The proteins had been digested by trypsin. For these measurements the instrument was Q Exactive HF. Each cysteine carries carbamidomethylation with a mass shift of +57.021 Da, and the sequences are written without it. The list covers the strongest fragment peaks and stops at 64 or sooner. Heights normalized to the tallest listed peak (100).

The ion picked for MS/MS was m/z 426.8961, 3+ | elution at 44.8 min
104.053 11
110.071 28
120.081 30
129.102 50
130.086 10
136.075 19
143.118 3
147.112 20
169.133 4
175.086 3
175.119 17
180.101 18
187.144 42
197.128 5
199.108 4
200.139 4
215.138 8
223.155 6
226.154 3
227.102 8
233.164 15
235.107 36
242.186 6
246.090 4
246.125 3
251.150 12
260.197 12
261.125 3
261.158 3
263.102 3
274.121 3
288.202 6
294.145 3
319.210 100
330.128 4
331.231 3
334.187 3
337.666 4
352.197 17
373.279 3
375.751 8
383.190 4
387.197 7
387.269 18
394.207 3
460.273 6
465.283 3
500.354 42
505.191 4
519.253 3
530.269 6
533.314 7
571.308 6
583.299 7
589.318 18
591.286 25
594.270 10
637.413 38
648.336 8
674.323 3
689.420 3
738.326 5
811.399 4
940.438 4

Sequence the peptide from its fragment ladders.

The precursor ion (m/z 426.8961, charge 3+) has a neutral mass of 1277.666 Da.

Stepping through the y ions from the C-terminus, beginning from water plus a proton (19.018):
y1 147.112: +128.094 = K
y2 260.197: +113.085 = L/I
y3 373.279: +113.082 = L/I
y4 533.314: +160.035 = C(+57.02)
y5 648.336: +115.022 = D
y6 811.399: +163.063 = Y
y7 940.438: +129.039 = E
From the last y ion to the whole peptide (MH+): 338.24 = a gap (residues unknown)

So far the sequence reads <gap 338.24>EYDCLLK, with masses in place of the unread parts. Read L as L or I.

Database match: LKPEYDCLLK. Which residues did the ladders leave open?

338.24 Da is LKP, whose residues add up to 338.232.
The whole peptide comes to 1277.669 Da, against 1277.666 measured.

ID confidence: high, 99%
Fragment assignments: y1-H2O at 129.102; y3^2 at 187.144; y1 at 147.112; imm. Y at 136.075; y2 at 260.197; y1-NH3 at 130.086; y5 at 648.336; y4 at 533.314; y9^2 at 583.299; b2 at 242.186; y6 at 811.399; y7 at 940.438; y8^2 at 519.253; y3 at 373.279